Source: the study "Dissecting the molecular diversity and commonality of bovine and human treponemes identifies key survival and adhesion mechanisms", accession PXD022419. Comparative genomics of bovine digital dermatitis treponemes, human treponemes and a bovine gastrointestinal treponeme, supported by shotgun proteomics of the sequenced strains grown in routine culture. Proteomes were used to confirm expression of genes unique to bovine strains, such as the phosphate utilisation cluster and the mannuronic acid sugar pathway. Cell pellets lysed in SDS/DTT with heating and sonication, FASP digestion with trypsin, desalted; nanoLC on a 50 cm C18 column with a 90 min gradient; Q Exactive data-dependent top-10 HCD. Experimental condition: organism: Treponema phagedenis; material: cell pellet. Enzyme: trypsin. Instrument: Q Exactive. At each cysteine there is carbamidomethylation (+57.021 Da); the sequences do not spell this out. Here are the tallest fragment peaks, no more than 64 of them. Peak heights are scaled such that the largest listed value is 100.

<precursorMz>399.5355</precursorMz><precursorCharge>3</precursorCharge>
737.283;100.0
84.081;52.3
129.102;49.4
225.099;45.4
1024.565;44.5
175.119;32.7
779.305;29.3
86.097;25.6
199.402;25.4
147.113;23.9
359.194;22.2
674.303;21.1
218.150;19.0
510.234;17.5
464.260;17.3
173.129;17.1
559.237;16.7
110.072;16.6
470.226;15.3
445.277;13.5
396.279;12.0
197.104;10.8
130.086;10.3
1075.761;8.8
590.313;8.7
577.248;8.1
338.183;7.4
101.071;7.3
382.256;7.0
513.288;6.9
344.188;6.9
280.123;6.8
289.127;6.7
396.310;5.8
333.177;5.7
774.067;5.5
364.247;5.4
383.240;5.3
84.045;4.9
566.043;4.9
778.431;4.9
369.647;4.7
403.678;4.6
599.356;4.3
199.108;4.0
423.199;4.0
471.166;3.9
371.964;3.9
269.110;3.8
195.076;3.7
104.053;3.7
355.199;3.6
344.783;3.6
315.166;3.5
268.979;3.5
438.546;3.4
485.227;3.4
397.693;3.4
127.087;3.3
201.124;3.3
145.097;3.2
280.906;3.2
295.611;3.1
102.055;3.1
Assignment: SHLGDPEKDAK, very strong
Mods: none
Formula: C50H81N15O19
Precursor mass error: +1.1 ppm
Share of listed intensity explained: 40%
Cleavages seen: 7 of 10
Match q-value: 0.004
Protein match: Phosphoglycerate kinase (pgk, A0A0B7GTT2)
Residues: 58-68
Stretches of unproven order: S1-H2, G4-D5, E7-K8
Peaks accounted for: 84.045: imm E-H2O, 84.081: imm K-NH3, 86.097: imm L/I, 102.055: imm E, 110.072: imm H, 129.102: y1-H2O, 130.086: y1-NH3, 147.113: y1, 197.104: a2, 201.124: y2-NH3, 218.150: y2, 225.099: b2, 315.166: y3-H2O, 333.177: y3, 338.183: b3, 344.188: y6++, 355.199: int PEK, 423.199: int HLGD, 470.226: int DPEK, 510.234: b5, 590.313: y5